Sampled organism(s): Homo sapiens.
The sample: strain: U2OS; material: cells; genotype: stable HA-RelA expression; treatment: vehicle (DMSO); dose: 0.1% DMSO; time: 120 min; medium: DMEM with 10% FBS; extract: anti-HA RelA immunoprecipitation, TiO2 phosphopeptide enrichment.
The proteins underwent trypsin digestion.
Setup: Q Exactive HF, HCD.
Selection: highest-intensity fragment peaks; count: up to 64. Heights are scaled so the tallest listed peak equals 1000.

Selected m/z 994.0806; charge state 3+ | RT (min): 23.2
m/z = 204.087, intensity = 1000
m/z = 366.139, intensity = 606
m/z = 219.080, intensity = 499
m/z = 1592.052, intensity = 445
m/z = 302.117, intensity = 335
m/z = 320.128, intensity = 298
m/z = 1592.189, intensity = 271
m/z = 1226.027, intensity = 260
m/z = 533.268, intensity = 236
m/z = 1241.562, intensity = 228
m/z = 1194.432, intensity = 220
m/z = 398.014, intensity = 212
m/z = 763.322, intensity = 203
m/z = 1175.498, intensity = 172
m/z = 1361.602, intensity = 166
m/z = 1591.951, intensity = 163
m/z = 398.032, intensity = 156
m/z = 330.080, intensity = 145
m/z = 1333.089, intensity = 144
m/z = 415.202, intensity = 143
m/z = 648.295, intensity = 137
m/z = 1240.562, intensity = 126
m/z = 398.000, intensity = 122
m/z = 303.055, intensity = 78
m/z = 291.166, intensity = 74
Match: M[Oxidation]ATLTSGGEKPNKDLESC[Carbamidomethyl]S[Phospho]DDDNQGSK, 45%; else M[Oxidation]ATLTSGGEKPNKDLES[Phospho]C[Carbamidomethyl]SDDDNQGSK, 40%
Neutral mass: 2979.220 Da
Peak annotations, taking the likeliest candidate: 291.17 = y3 | 533.27 = y5 | 648.30 = y6 | 763.32 = y7 | 219.08 = b2 | 320.13 = b3 | 1194.43 = y11-H3PO4 | 302.12 = b3-H2O | 415.20 = b4-H2O | 1175.50 = b22-H3PO4 2+